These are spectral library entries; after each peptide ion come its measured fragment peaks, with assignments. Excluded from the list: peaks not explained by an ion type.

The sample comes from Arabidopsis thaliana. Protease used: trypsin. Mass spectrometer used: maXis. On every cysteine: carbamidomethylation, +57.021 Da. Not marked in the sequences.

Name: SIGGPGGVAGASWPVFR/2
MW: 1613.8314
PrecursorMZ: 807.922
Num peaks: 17
212.101 14 internal-GGP
439.231 11 internal-PGGVAG
508.248 15 b7-H2O
518.309 68 y4
597.333 11 a8
607.319 12 b8-H2O
625.329 10 b8
650.842 30 y13++
679.357 21 y14++
704.389 22 y5
791.415 25 y6
798.920 16 p-H2O++
862.452 19 y7
919.478 56 y8
990.514 100 y9
1089.582 11 y10
1300.692 11 y13
Posterior probability: 99%

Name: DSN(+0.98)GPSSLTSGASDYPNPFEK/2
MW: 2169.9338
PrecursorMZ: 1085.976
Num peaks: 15
520.272 56 y4
731.370 100 y6
741.305 31 b8-H2O
894.432 32 y7
918.414 47 y18-H2O++
927.423 66 y18++
1009.466 33 y8
1076.967 52 p-H2O++
1096.495 63 y9
1224.547 30 y11
1277.512 27 b14
1311.584 34 y12
1412.630 66 y13
1440.579 36 b15
1525.713 33 y14
Posterior probability: 95%

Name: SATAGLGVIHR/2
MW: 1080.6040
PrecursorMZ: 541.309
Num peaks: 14
242.114 22 b3-H2O
295.149 12 y2-NH3
312.177 24 y2
370.170 8 b5-H2O
408.233 17 y3-NH3
425.262 21 y3
445.245 11 b10-H2O++
489.277 20 y10-NH3++
524.332 12 y4
564.319 10 y5-NH3
581.351 100 y5
751.458 85 y7
822.496 46 y8
923.543 18 y9
Posterior probability: 99%

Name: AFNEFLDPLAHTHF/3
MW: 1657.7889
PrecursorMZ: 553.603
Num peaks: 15
244.092 22 internal-NE
262.117 12 internal-FN
376.183 14 internal-FLD
391.158 21 internal-FNE
404.194 16 y3
411.716 38 y7++
419.238 9 internal-PLAH
505.231 12 internal-EFLD
520.285 24 internal-PLAHT
541.252 34 y4
612.288 42 y5
822.424 100 y7
919.442 9 y8-H2O
937.452 33 y8
1050.533 25 y9
Posterior probability: 99%